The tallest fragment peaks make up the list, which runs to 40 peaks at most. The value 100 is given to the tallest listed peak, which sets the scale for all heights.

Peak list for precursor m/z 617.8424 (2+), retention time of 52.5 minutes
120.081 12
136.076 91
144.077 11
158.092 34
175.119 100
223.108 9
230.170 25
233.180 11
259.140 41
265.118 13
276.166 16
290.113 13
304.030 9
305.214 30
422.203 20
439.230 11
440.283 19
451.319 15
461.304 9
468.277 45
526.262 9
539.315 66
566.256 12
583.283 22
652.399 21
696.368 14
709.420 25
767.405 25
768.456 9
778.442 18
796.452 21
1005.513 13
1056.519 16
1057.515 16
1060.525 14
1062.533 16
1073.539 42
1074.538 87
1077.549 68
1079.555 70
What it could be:
1. (tmtpro)-YAIGSYTR (99%)
Mods: a TMTpro tag on the N-terminus
Chemical formula: C50[13C]7H88N12[15N]2O16
Precursor mass error: +2.0 ppm
Matched intensity: 59%
Cleavages seen: 7 of 7
From protein: Acetyl-CoA acetyltransferase, mitochondrial (Acat1, P17764)
Species: Rattus norvegicus
Precursor neutral mass: 1233.670 Da
Residues the ladder does not order: none
Fragment annotation:
120.081 12 unassigned
136.076 91 imm(Y)
144.077 11 unassigned
158.092 34 y(1)-NH3
175.119 100 y(1)
223.108 9 unassigned
230.170 25 unassigned
233.180 11 unassigned
259.140 41 y(2)-NH3
265.118 13 internal YT
276.166 16 y(2)
290.113 13 unassigned
304.030 9 unassigned
305.214 30 whole tag
422.203 20 y(3)-NH3
439.230 11 y(3)
440.283 19 a(1)
451.319 15 unassigned
461.304 9 unassigned
468.277 45 b(1)
526.262 9 y(4)
539.315 66 b(2)
566.256 12 y(5)-NH3
583.283 22 y(5)
652.399 21 b(3)
696.368 14 y(6)
709.420 25 b(4)
767.405 25 y(7)
768.456 9 a(5)
778.442 18 b(5)-H2O
796.452 21 b(5)
1005.513 13 unassigned
1056.519 16 unassigned
1057.515 16 unassigned
1060.525 14 unassigned
1062.533 16 unassigned
1073.539 42 unassigned
1074.538 87 unassigned
1077.549 68 unassigned
1079.555 70 unassigned

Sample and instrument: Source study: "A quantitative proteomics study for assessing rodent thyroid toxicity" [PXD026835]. Organism: Rattus norvegicus. Sample details: strain: Wistar (RjHan:WI), male; material: liver; fraction: 2. Peptides were generated by digestion with trypsin. Data were collected with HCD fragmentation on Q Exactive HF.